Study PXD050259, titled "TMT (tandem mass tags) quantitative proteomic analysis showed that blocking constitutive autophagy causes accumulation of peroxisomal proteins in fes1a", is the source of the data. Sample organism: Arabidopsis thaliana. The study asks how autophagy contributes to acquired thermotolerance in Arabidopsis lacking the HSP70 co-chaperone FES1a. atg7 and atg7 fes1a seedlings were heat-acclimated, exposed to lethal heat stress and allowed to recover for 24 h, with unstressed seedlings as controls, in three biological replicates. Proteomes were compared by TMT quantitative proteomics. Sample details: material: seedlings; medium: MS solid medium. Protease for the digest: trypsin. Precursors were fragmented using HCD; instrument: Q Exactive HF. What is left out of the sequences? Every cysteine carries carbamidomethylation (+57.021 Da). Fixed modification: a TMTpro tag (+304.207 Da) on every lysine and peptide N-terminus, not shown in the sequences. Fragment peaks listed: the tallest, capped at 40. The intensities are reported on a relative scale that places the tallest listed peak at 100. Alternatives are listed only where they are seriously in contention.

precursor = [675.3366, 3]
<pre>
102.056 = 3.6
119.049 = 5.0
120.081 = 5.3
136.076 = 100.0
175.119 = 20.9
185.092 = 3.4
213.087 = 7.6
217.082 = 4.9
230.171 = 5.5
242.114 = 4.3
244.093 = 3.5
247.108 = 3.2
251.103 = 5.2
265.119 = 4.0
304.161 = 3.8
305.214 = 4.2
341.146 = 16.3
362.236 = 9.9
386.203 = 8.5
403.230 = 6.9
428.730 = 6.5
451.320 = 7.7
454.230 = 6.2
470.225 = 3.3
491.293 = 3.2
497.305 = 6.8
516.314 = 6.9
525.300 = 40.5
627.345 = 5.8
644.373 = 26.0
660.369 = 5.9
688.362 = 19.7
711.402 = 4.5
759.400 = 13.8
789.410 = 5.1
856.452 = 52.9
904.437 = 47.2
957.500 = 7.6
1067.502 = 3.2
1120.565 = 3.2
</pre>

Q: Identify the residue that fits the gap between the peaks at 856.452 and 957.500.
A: A residue mass of 101.048, that of threonine (T), matches the observed gap of 101.048.

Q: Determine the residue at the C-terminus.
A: Arginine, i.e. R.

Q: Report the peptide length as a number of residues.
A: 14 residues long.

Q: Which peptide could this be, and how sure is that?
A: GYYTDYTPDQIVER
Est. probability: 99%

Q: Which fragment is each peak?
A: {"136.076": "Y immonium", "856.452": "y7", "904.437": "b5", "525.300": "b2", "644.373": "y5", "175.119": "y1", "688.362": "b3", "341.146": "internal-PDQ", "759.400": "y6", "362.236": "b1", "386.203": "y3-17", "213.087": "internal-PD", "957.500": "y8", "403.230": "y3", "516.314": "y4", "497.305": "a2", "428.730": "y7(2+)", "454.230": "internal-PDQI", "660.369": "a3", "627.345": "y5-17", "789.410": "b4", "217.082": "internal-TD", "305.214": "whole tag", "265.119": "internal-YT", "304.161": "y2", "102.056": "E immonium", "244.093": "internal-DQ", "185.092": "internal-PD-28", "247.108": "internal-YT-18", "1067.502": "b6", "1120.565": "y9"}

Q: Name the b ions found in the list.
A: b1, b2, b3, b4, b5 and b6.

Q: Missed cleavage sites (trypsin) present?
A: No missed cleavages.